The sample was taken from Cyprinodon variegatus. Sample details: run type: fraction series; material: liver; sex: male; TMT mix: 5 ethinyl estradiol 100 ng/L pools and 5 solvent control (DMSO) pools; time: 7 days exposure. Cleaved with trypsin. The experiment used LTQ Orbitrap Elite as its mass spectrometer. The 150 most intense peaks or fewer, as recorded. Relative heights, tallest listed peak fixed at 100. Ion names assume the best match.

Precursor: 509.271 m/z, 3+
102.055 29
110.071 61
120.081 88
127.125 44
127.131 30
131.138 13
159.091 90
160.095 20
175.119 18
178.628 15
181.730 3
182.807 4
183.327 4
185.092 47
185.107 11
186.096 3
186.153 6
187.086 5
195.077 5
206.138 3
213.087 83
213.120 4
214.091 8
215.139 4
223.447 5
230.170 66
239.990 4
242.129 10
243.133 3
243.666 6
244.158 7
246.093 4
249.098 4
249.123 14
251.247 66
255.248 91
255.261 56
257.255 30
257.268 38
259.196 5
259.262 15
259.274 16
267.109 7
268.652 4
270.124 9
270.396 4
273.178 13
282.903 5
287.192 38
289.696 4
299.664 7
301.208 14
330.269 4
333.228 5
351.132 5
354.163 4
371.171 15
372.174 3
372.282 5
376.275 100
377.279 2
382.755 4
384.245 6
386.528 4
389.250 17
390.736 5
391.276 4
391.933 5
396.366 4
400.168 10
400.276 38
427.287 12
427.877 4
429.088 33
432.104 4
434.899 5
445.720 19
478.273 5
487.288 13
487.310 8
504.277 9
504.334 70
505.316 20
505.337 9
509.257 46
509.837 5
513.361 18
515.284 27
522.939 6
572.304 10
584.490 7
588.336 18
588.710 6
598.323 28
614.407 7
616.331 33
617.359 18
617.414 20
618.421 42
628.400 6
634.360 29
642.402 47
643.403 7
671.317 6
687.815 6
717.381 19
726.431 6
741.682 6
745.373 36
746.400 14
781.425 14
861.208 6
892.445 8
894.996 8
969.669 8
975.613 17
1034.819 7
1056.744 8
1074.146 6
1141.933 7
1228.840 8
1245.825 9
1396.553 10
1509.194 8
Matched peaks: 102.06: E immonium; 120.08: F immonium; 127.13: reporter; 127.13: reporter; 131.14: reporter; 230.17: cleaved tag; 244.16: y2-H2O++; 259.20: a1; 287.19: b1; 376.28: y1; 377.28: y1 M+1; 384.25: b2; 487.29: a3; 487.31: y2-H2O; 505.32: y2; 515.28: b3; 588.34: a4; 598.32: b4-H2O; 616.33: b4; 634.36: y3; 717.38: a5; 745.37: b5; 781.43: y4; 892.45: b6
Plausible peptides:
1. (+229.16)-GPMTEFEEK(+229.16) [very high]
Mods: a TMT 6/10/11-plex tag on the N-terminus and a TMT 6/10/11-plex tag on K9; Formula: C62[13C]8H110N12[15N]2O21S; Bonds covered: 8 of 8; Taxon: Cyprinodon variegatus; Precursor neutral mass: 1524.791 Da